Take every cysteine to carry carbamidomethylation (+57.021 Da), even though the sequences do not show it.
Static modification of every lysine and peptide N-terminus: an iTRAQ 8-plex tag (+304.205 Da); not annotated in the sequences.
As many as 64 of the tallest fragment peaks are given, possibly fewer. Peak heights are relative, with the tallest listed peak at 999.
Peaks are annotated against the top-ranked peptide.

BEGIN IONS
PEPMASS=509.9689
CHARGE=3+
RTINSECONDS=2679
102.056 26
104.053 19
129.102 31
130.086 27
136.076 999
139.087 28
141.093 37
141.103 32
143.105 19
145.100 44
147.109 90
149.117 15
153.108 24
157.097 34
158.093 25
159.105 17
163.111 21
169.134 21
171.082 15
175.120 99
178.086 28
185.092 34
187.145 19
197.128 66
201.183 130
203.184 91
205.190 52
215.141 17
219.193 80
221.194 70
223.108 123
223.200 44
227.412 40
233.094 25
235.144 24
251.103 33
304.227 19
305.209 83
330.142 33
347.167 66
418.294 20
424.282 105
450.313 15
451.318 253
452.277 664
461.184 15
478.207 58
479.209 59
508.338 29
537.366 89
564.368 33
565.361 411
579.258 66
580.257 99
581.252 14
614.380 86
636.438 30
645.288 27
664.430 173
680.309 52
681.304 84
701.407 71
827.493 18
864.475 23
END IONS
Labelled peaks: {"451.318": "y1", "614.380": "y2", "701.407": "y3", "864.475": "y4", "452.277": "b1", "565.361": "b2", "664.430": "b3", "827.493": "b4", "424.282": "a1", "537.366": "a2", "636.438": "a3", "223.108": "int YS-CO", "251.103": "int YS", "136.076": "imm(Y)", "305.209": "cleaved tag"}
Best hit: FIVYSYK
Conf.: confident
Close rivals: none close
Error: -7.2 ppm
Share of listed intensity explained: 61%
Bonds covered: 6 of 6
Order not shown by the fragments: none

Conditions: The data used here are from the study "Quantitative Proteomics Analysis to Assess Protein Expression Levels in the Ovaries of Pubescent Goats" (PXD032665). organism=Capra hircus. Sample details: strain: Anhui white goat; material: ovary; itraq mix: prepubertal and pubertal ovaries. Proteins were cut into peptides with trypsin. Mass spectrometer used: Q Exactive HF.